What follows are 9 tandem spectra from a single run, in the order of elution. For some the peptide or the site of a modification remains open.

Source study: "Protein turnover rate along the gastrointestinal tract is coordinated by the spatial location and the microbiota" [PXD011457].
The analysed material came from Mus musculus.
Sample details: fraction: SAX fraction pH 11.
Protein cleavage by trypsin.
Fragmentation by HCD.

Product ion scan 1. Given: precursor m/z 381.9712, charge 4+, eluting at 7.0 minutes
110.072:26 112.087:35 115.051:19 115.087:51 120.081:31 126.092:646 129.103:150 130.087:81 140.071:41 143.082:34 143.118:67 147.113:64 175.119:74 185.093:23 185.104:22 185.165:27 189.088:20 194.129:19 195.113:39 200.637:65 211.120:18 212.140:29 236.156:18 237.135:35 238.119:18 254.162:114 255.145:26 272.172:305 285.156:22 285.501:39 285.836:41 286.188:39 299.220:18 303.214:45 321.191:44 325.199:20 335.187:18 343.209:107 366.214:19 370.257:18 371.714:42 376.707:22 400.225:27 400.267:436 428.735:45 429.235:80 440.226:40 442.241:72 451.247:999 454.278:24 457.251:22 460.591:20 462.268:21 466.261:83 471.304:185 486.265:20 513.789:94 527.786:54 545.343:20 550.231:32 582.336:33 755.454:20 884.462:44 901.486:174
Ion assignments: nothing assigned
Peptide matches: no reliable match

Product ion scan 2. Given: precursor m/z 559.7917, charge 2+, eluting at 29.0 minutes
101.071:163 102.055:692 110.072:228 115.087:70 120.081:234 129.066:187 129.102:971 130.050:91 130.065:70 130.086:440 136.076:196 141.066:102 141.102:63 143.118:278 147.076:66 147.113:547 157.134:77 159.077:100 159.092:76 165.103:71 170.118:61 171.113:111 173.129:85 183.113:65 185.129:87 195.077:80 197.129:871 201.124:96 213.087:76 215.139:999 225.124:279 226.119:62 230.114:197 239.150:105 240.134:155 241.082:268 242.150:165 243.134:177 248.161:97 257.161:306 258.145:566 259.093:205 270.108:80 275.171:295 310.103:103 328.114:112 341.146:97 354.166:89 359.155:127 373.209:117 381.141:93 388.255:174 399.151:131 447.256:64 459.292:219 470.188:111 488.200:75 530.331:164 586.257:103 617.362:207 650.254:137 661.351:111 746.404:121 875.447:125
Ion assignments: nothing assigned
Peptide matches: unassigned
Several fragments fit a peptide of similar m/z: ELEESAAIQK, 2+, precursor 559.29. Ions: y1 147.113, b2 243.134, y2 275.171, y3 388.255, y4 459.292, y5 530.331, y6 617.362, y7 746.404, y8 875.447

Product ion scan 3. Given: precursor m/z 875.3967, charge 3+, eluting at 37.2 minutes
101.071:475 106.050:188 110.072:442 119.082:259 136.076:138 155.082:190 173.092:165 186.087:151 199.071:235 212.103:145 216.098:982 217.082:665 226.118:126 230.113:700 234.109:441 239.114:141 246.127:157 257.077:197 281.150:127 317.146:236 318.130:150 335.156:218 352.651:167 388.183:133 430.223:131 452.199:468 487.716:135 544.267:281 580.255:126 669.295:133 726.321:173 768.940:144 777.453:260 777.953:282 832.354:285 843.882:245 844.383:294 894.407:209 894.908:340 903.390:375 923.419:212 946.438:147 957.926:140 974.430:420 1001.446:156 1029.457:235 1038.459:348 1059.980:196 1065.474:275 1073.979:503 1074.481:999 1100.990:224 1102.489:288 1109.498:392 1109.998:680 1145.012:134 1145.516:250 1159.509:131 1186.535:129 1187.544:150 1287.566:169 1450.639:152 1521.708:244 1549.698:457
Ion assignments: nothing assigned
Peptide matches: no confident match

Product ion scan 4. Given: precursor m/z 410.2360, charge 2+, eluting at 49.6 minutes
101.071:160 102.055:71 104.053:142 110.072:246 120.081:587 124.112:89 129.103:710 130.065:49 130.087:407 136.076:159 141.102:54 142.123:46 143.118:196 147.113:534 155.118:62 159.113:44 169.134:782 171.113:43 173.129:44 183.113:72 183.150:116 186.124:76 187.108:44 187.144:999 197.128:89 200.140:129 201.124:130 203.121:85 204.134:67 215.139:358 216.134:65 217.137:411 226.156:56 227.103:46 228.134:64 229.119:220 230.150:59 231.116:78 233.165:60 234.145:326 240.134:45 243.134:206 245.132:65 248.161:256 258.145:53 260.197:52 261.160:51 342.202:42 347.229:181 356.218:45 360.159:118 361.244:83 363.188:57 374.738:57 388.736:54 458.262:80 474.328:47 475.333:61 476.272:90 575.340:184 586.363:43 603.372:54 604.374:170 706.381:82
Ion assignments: {"y1 +K": 147.113, "y2 +S": 234.145, "y3 +L": 347.229, "y4 +E": 476.272, "y5 +V": 575.340, "y6 +M": 706.381, "b2 +LM": 245.132, "y1-H2O": 129.103, "y1-NH3": 130.087, "y2-H2O": 216.134, "y4-H2O": 458.262, "a2": 217.137, "VEL internal": 342.202, "MVE internal": 360.159, "immonium E": 102.055, "immonium M": 104.053}
Peptide matches:
1. LMVELSK (more likely than not)
2. MLVELSK (less likely)
Different peptides fit this precursor.

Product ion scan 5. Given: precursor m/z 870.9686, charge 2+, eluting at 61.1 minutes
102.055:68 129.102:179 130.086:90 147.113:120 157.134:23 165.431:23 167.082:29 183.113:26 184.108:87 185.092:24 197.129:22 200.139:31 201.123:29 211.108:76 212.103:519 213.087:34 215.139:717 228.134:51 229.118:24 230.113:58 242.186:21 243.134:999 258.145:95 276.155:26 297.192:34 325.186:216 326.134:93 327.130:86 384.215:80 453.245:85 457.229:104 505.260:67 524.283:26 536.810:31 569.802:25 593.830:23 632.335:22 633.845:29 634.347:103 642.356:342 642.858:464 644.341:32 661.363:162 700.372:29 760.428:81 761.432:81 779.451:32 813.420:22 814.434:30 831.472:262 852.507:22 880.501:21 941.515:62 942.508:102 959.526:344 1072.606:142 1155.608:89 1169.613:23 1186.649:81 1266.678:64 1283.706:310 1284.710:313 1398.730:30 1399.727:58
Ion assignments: nothing assigned
Peptide matches: none found

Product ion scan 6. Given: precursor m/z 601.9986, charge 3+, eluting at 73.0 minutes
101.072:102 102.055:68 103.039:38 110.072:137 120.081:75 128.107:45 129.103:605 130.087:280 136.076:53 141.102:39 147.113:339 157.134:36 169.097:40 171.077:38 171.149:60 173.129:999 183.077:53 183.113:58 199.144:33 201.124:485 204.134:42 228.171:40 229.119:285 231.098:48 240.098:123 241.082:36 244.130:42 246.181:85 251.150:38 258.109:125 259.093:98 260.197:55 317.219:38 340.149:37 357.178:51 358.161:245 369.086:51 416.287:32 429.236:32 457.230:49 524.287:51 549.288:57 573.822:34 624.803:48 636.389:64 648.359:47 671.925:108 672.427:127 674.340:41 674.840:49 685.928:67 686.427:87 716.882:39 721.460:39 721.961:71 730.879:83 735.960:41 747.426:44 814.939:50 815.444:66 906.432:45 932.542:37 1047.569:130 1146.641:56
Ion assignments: nothing assigned
Peptide matches: no peptide assigned

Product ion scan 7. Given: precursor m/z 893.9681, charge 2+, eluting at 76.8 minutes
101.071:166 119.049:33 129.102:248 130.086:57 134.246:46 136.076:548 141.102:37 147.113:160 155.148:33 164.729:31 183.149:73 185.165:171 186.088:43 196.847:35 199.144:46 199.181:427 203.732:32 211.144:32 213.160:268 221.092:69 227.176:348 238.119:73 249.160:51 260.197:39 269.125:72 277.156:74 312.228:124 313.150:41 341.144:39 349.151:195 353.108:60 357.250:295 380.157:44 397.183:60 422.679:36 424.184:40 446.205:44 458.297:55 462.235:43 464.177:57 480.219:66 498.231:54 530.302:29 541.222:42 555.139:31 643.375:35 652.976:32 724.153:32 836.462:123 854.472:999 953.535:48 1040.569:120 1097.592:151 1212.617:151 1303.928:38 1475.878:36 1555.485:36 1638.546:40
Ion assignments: nothing assigned
Peptide matches: unassigned

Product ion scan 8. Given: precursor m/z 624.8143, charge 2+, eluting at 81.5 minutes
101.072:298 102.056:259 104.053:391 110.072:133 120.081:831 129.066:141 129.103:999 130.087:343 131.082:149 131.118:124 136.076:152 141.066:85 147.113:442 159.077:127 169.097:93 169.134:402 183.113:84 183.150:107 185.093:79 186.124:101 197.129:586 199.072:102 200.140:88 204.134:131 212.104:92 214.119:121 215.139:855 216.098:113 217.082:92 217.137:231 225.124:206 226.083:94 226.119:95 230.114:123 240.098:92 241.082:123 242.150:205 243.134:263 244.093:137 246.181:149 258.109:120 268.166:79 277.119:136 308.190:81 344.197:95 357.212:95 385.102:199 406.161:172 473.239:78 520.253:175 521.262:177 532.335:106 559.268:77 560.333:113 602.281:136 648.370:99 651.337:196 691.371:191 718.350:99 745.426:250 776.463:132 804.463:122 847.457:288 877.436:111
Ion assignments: nothing assigned
Peptide matches: unidentified

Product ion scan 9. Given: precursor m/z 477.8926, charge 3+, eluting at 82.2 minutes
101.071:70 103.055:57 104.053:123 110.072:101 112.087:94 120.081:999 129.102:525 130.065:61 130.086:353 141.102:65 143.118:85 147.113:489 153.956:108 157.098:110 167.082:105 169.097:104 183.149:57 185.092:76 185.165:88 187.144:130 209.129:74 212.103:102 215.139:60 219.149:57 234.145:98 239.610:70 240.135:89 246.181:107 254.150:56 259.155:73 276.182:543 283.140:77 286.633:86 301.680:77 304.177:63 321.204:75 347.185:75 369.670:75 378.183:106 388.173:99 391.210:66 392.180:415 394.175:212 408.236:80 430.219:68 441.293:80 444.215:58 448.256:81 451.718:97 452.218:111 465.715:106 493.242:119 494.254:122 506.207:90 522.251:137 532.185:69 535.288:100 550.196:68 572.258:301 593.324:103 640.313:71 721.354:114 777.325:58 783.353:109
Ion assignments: nothing assigned
Peptide matches: no peptide assigned